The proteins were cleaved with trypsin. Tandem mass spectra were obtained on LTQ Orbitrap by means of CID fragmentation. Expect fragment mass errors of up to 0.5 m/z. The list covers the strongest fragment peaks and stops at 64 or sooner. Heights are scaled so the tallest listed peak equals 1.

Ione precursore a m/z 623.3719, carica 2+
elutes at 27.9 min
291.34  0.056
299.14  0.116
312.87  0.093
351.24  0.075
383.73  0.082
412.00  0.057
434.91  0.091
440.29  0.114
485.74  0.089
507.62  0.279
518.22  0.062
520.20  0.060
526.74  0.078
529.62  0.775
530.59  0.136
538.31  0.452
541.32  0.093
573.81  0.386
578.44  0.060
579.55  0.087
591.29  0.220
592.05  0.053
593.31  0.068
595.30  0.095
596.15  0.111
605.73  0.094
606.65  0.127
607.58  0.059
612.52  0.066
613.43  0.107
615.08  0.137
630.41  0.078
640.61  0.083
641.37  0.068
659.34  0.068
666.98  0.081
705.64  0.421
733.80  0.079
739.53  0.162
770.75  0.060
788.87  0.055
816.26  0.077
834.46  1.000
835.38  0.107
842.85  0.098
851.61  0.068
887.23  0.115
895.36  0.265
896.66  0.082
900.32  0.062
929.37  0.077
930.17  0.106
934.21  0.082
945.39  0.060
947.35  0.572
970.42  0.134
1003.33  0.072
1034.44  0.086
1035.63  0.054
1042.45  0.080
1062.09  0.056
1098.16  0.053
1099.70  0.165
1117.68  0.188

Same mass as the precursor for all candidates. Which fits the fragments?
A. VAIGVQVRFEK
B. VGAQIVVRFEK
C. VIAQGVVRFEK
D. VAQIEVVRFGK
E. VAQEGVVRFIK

D: VAQIEVVRFGK.

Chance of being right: 99%
Labelled peaks: 299.14 -> b3, 351.24 -> y3, 529.62 -> y9-H2O(2+), 538.31 -> y9(2+), 541.32 -> b5, 573.81 -> y10(2+), 606.65 -> y5, 607.58 -> y5+i, 612.52 -> a6, 640.61 -> b6, 705.64 -> y6, 739.53 -> b7, 834.46 -> y7, 835.38 -> y7+i, 947.35 -> y8, 1099.70 -> b10